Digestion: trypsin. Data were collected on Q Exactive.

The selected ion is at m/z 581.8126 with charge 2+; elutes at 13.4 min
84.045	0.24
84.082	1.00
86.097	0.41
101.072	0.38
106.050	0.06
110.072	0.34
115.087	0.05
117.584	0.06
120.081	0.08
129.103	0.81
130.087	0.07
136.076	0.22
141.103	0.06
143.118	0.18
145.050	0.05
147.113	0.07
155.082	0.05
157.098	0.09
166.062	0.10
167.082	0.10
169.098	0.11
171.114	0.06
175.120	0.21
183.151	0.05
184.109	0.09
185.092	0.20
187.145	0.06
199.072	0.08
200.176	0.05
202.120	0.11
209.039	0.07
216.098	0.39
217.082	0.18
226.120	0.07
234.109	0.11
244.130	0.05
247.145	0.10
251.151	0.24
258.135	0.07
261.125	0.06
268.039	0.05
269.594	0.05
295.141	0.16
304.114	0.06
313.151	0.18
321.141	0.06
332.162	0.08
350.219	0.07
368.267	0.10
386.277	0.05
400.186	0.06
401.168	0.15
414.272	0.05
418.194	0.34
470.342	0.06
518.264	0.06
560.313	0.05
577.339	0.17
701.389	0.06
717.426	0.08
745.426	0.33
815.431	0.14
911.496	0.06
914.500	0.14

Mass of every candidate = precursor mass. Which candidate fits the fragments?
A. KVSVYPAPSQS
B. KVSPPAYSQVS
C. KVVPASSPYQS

A, which is KVSVYPAPSQS. Per candidate, the matched b and y ions number 7 for A, 1 for B and 2 for C.

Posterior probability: 99%
Marked peaks: 84.045 [imm(Q-NH3)] | 84.082 [imm(K-NH3)] | 101.072 [imm(Q)] | 106.050 [y(1)] | 136.076 [imm(Y)] | 200.176 [a(2)] | 216.098 [y(2)-H2O] | 217.082 [y(2)-NH3] | 234.109 [y(2)] | 295.141 [internal-PSQ-H2O] | 304.114 [y(3)-NH3] | 313.151 [internal-PSQ] | 321.141 [y(3)] | 332.162 [internal-YPA] | 386.277 [a(4)] | 400.186 [y(4)-H2O] | 401.168 [y(4)-NH3] | 414.272 [b(4)] | 418.194 [y(4)] | 560.313 [b(5)-NH3] | 577.339 [b(5)] | 717.426 [a(7)] | 745.426 [b(7)] | 911.496 [b(9)-H2O]